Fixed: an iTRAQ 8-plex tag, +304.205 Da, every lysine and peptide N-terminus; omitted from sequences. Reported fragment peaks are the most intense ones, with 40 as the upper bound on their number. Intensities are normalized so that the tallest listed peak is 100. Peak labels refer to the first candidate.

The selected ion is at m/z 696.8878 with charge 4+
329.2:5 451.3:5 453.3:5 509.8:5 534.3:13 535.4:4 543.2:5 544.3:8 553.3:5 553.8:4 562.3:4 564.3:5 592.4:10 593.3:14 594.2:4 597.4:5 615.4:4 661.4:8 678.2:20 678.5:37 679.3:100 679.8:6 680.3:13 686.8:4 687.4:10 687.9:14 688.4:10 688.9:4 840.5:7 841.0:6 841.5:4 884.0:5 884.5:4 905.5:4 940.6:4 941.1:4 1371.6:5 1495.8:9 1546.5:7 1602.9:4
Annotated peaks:
451.3  y1
564.3  y2
840.5  y13 2+
884.0  y14 2+
940.6  y15 2+
905.5  b6
Sequences that fit:
* ESGDVLLSGAEIFAELGEVIK (highly likely, 90%)
Intensity explained: 7% | Bonds covered: 5 of 20 | Protein: Ketimine reductase mu-crystallin (CRYM, Q14894) | Protein's organism: Homo sapiens | Order not fixed by the main ion series: E1-L6, G9-V19

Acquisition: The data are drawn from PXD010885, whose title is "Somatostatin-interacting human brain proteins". Origin (species): Homo sapiens. Sample details: material: brain frontal lobe extract; clinical group: non-dementia postmortem; extract: streptavidin affinity capture eluate with biotinylated somatostatin peptide baits; mixed baits: SST28, SST14, SST14Δ7–10 control. Protease: trypsin. The fragmentation method was CID, and the measurements were made on Orbitrap Fusion ETD. Fragment m/z values are accurate only to about 0.5.